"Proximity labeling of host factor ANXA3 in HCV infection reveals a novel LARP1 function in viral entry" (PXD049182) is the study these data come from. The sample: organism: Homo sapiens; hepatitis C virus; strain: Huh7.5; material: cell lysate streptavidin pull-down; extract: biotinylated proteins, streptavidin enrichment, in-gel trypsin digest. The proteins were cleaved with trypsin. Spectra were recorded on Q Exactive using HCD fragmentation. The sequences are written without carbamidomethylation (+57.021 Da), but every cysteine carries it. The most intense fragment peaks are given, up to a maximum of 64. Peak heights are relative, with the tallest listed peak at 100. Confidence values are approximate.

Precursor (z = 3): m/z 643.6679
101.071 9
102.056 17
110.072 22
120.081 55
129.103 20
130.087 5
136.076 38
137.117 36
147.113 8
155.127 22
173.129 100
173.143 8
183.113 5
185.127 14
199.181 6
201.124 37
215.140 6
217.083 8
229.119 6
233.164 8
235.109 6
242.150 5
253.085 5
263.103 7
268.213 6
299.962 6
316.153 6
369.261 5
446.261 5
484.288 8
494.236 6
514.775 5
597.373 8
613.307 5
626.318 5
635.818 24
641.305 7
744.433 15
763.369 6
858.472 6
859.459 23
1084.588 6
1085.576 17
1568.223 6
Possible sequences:
1. LNEHFLNTTDFLDTIK(+8.01): very high
Calculated monoisotopic mass: 1927.9771 Da | Precursor mass error: +2.5 ppm | From protein: Isocitrate dehydrogenase [NADP], mitochondrial (IDH2, P48735) | Position in protein: 427-442 | Precursor neutral mass: 1927.982 Da
Peak annotations:
102.056  E immonium
110.072  H immonium
120.081  F immonium
137.117  y1-18
155.127  y1
268.213  y2
369.261  y3
484.288  y4
494.236  b4
597.373  y5
613.307  a5
641.305  b5
744.433  y6
859.459  y7